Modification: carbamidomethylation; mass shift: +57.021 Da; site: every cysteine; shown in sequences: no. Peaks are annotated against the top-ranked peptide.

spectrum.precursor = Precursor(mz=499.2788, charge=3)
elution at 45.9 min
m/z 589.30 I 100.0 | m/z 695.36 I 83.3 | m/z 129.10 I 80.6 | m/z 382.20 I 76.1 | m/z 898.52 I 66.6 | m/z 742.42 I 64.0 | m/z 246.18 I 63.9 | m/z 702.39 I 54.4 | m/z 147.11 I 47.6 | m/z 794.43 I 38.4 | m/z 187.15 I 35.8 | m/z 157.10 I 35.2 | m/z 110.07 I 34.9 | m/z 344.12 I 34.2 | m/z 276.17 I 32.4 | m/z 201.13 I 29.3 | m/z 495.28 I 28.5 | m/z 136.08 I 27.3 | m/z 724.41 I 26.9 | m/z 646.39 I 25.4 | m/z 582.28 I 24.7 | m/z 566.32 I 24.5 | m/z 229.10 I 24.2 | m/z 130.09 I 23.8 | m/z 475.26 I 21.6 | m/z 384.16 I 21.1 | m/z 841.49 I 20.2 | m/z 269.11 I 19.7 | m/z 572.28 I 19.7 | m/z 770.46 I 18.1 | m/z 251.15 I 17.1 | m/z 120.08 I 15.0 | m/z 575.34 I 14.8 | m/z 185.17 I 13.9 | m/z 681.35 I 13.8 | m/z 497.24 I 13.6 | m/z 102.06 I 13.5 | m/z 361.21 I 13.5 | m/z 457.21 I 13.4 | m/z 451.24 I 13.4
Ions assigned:
102.06 → imm. E
110.07 → imm. H
129.10 → y1-H2O
130.09 → y1-NH3
147.11 → y1
229.10 → int(NN)
246.18 → y2
251.15 → int(HI)
269.11 → int(MH)
344.12 → int(NND)
361.21 → y3
382.20 → b3
451.24 → int(HIAE)
457.21 → int(LNND)
475.26 → y4
495.28 → b4
566.32 → b5
572.28 → y5-NH3
589.30 → y5
695.36 → b6
702.39 → y6
794.43 → b7
Candidates, best first:
#1 IMHIAEVLNNDVK	99%
PTMs: none; Elemental formula: C65H110N18O20S; Calculated monoisotopic mass: 1494.7864 Da; Matched intensity: 63%; Protein match: Iron-sulfur oxidase component (lutA, A0A1D2K8Z4); Precursor neutral mass: 1494.815 Da

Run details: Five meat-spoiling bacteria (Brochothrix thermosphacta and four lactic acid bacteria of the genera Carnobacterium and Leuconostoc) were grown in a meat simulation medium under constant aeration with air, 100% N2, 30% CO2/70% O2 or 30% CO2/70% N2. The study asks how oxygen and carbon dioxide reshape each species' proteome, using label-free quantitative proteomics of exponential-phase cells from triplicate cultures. Proteolysis was carried out with trypsin. Fragmentation by HCD; spectra measured on Q Exactive HF-X.